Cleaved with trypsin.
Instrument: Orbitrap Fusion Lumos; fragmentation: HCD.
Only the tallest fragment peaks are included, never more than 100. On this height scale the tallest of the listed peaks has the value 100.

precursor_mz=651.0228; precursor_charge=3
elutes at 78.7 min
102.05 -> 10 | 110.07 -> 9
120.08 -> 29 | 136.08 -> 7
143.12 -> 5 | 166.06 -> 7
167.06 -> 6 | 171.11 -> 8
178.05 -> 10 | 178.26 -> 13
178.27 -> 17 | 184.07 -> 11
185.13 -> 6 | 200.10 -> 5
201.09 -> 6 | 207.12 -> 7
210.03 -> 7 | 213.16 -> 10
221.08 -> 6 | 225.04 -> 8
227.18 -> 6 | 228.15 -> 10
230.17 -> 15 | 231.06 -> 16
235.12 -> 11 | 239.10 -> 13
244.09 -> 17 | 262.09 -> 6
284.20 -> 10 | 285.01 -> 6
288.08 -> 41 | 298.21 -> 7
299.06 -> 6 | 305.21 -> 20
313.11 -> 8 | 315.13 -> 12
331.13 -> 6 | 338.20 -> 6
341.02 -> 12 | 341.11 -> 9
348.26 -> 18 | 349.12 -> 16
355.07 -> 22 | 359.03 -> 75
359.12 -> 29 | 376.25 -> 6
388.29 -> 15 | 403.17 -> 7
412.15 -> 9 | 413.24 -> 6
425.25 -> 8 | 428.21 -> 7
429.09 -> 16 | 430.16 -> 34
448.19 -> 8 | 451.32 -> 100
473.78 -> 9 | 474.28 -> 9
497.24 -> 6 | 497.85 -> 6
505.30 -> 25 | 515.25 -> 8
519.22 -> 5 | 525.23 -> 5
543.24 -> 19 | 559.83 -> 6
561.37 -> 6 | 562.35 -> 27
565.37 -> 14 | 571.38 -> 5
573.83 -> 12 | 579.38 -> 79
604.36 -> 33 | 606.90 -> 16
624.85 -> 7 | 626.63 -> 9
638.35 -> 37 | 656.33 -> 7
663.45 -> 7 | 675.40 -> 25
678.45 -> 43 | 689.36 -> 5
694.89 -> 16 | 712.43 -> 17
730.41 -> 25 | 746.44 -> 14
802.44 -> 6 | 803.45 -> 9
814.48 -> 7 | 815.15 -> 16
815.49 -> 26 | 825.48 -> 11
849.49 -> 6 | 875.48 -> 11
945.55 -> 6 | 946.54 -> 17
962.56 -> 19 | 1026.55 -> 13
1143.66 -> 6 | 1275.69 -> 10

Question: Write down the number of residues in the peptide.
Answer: The peptide has 16 residues.

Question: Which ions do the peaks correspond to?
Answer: 451.32 is y1 +K[TMTpro], 579.38 is y2 +Q, 678.45 is y3 +V, 825.48 is y4 +M[Oxidation], 413.24 is y4++, 1026.55 is y6 +SN, 231.06 is b2 +DD, 288.08 is b3 +G, 359.12 is b4 +A, 430.16 is b5 +A, 543.24 is b6 +I, 656.33 is b7 +L, 561.37 is y2-H2O, 562.35 is y2-NH3, 962.56 is y6-CH4SO, 341.11 is b4-H2O, 412.15 is b5-H2O, 525.23 is b6-H2O, 331.13 is a4, 515.25 is a6, 200.10 is GAA internal, 244.09 is DGA internal, 284.20 is LVA internal, 298.21 is AIL internal, 315.13 is DGAA internal, 349.12 is SNM[Oxidation] internal, 448.19 is VSNM[Oxidation] internal, 305.21 is tag ion

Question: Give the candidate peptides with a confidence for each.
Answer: DDGAAILVAVSNM[Oxidation]VQK[TMTpro] - almost certain

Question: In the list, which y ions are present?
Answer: y1, y2, y3, y4 and y6.

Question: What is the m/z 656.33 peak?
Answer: What appears at m/z 656.33 is b7, namely the first 7 residues (DDGAAIL), charge 1+.

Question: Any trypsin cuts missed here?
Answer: No missed cleavages.